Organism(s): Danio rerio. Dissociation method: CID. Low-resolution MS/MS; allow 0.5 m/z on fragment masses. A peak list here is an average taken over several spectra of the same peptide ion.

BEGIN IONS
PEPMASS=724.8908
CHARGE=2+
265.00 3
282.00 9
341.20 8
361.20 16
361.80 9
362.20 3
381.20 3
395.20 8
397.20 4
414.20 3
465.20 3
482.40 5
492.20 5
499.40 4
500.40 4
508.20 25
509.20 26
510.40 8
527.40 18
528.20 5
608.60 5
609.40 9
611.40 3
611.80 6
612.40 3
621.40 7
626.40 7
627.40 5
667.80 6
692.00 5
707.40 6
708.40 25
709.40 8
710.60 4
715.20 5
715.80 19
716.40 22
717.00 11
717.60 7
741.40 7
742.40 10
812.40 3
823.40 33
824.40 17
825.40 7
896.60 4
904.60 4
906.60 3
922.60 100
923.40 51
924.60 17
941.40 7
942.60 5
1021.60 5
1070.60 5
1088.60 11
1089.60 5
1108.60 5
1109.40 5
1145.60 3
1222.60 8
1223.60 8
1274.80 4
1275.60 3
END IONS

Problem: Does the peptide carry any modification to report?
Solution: The answer is no.

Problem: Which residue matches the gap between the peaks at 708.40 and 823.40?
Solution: Taking the difference yields 115.00, in agreement with aspartate (D), residue mass 115.03.

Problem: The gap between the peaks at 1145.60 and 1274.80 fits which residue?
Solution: The step is 129.20; glutamate (E) has residue mass 129.04 and matches it.

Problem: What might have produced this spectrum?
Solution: LLNSVVDSLFGER (confidence 99%)

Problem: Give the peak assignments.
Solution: y3 (361.20); y4 (508.20); y5 (621.40); y6 (708.40); y7 (823.40); y8 (922.60); y9 (1021.60); y10 (1108.60); y11 (1222.60); y11^2 (611.80); b3 (341.20); b5 (527.40); b6 (626.40); b7 (741.40); b9 (941.40); b10 (1088.60); b11 (1145.60); b12 (1274.80); b5-H2O (509.20); b6-NH3 (609.40); b10-H2O (1070.60); a5 (499.40); precursor-H2O^2 (715.80); y6+i (709.40); y7+i (824.40); y8+i (923.40); b10+i (1089.60); y10+i (1109.40)